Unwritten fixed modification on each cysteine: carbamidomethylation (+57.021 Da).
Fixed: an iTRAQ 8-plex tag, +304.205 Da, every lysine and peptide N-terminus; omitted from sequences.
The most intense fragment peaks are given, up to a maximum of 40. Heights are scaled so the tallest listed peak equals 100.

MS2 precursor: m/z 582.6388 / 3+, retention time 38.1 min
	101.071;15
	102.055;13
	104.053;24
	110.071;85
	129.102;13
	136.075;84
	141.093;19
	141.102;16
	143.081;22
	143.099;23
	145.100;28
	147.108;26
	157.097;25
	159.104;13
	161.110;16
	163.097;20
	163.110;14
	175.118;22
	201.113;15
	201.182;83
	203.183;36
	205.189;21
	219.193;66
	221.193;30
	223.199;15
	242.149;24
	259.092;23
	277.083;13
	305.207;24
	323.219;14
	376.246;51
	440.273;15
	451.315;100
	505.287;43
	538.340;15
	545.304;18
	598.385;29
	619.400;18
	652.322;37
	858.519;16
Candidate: AEM[Oxidation]YTTMFK, confident
Chemical formula: C64[13C]14H124N16[15N]2O22S2 | Theoretical neutral mass: 1744.8989 Da | Precursor error: -2.5 ppm | Explained intensity: 32% | Backbone bonds with an ion: 5 of 8 | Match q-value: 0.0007 | Stretches of unproven order: Y4-M7
Fragment annotation: y1 (451.315); y2 (598.385); b1 (376.246); b2 (505.287); b3 (652.322); imm(E) (102.055); imm(M) (104.053); imm(Y) (136.075)

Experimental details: Sample origin: Prorocentrum donghaiense. Sample conditions: material: cells; medium: K medium in filtered seawater (30 psu); itraq mix: 19, 22, 25 and 28 °C, two biological replicates each. The proteins underwent trypsin digestion. Recorded with HCD fragmentation (instrument: Q Exactive).